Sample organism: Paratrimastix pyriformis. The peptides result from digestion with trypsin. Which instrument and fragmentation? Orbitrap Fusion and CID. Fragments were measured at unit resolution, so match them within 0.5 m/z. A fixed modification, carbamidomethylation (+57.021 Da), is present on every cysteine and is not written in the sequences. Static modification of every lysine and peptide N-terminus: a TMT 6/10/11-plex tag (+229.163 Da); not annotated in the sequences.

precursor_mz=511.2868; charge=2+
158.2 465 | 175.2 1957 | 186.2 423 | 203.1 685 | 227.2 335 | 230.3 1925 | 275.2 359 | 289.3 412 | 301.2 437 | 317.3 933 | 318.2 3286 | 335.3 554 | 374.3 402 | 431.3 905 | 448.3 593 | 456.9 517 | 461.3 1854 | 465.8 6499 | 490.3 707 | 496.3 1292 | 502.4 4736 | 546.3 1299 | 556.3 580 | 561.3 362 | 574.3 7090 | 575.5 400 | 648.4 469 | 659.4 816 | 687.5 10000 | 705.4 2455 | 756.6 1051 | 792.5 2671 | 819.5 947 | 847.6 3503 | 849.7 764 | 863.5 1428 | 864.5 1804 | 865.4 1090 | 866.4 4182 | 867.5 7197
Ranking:
* SGSIICR | 0.99
Elemental formula: C39[13C]4H77N12[15N]O13S
Monoisotopic mass: 1020.5589 Da
Bond coverage: 6 of 6
Source protein: Small ribosomal subunit protein uS5 (PAPYR_3438, A0ABQ9YN29)
Position in protein: 179-185
Order not fixed by the main ion series: none
Ions assigned: 175.2 = y1, 335.3 = y2, 448.3 = y3, 561.3 = y4, 648.4 = y5, 705.4 = y6, 317.3 = b1, 374.3 = b2, 461.3 = b3, 574.3 = b4, 687.5 = b5, 847.6 = b6, 158.2 = y1-NH3, 318.2 = y2-NH3, 431.3 = y3-NH3, 556.3 = b4-H2O, 289.3 = a1, 819.5 = a6, 502.4 = p-H2O^2+, 575.5 = b4 13C